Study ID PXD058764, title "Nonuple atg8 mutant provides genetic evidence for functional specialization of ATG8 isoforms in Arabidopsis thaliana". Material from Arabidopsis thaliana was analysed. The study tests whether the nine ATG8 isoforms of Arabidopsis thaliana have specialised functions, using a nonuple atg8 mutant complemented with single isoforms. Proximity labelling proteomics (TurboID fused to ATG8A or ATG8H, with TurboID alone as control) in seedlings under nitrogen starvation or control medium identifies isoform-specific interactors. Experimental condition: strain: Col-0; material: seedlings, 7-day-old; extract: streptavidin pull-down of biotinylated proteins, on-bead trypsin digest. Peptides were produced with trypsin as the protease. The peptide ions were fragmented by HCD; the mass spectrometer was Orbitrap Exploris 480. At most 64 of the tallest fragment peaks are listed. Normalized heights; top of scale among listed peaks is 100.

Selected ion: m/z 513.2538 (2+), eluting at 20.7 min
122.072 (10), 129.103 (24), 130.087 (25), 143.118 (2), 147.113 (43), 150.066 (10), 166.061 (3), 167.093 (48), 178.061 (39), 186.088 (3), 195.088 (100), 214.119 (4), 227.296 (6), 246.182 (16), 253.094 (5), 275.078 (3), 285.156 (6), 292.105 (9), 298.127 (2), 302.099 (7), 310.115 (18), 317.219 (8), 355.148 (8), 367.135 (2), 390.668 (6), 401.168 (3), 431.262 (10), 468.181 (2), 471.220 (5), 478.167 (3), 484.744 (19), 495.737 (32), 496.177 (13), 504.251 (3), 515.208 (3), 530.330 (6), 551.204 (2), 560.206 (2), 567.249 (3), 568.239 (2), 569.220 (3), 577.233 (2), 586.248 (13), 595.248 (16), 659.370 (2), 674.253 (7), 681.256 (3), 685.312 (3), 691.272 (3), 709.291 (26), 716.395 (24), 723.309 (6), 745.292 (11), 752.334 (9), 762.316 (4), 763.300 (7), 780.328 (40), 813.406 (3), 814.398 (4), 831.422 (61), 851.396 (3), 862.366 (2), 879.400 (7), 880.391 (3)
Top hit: GHDGEVNAVK
Estimated confidence: near certain
Monoisotopic mass: 1024.4938 Da
Precursor mass error: -0.7 ppm
Matched intensity: 78%
Cleavages seen: 9 of 9
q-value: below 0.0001
Order not shown by the fragments: none
Fragment ions: 147.113 (y1) | 246.182 (y2) | 317.219 (y3) | 431.262 (y4) | 530.330 (y5) | 659.370 (y6) | 716.395 (y7) | 831.422 (y8) | 484.744 (y9++) | 195.088 (b2) | 310.115 (b3) | 367.135 (b4) | 496.177 (b5) | 595.248 (b6) | 298.127 (b6++) | 709.291 (b7) | 355.148 (b7++) | 780.328 (b8) | 390.668 (b8++) | 879.400 (b9) | 129.103 (y1-H2O) | 130.087 (y1-NH3) | 813.406 (y8-H2O) | 814.398 (y8-NH3) | 292.105 (b3-H2O) | 478.167 (b5-H2O) | 577.233 (b6-H2O) | 762.316 (b8-H2O) | 763.300 (b8-NH3) | 862.366 (b9-NH3) | 167.093 (a2) | 468.181 (a5) | 752.334 (a8) | 851.396 (a9) | 504.251 (parent-H2O++) | 186.088 (internal NA) | 214.119 (internal VN) | 253.094 (internal HD) | 285.156 (internal VNA) | 302.099 (internal DGE) | 401.168 (internal DGEV)